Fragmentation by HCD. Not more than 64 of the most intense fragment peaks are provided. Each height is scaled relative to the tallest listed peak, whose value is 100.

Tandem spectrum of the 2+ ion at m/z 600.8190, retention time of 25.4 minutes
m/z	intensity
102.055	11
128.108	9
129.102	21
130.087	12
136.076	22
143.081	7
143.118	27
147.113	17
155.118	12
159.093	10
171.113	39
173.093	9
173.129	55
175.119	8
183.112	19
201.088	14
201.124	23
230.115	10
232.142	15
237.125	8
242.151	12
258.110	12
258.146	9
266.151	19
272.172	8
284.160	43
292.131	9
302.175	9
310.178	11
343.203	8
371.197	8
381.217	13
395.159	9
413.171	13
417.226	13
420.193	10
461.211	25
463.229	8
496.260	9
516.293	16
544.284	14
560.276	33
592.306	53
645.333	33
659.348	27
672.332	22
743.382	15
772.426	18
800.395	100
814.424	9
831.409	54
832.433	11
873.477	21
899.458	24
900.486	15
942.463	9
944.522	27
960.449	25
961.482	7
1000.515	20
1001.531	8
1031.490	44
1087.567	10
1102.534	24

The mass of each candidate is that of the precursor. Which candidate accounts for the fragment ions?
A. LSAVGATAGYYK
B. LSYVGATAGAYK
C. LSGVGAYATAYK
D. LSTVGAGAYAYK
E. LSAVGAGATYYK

D, that is, LSTVGAGAYAYK. Matched b and y fragment ions: 5 for A, 6 for B, 7 for C, 11 for D and 6 for E.

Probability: 0.99
Matched peaks:
129.10	y1-H2O
130.09	y1-NH3
136.08	Y immonium
147.11	y1
173.13	a2
183.11	b2-H2O
201.12	b2
258.15	internal TVG
284.16	b3-H2O
292.13	internal GAY
302.18	b3
310.18	y2
381.22	y3
544.28	y4
592.31	precursor-NH3(2+)
672.33	y6
743.38	y7
800.40	y8
899.46	y9
1000.52	y10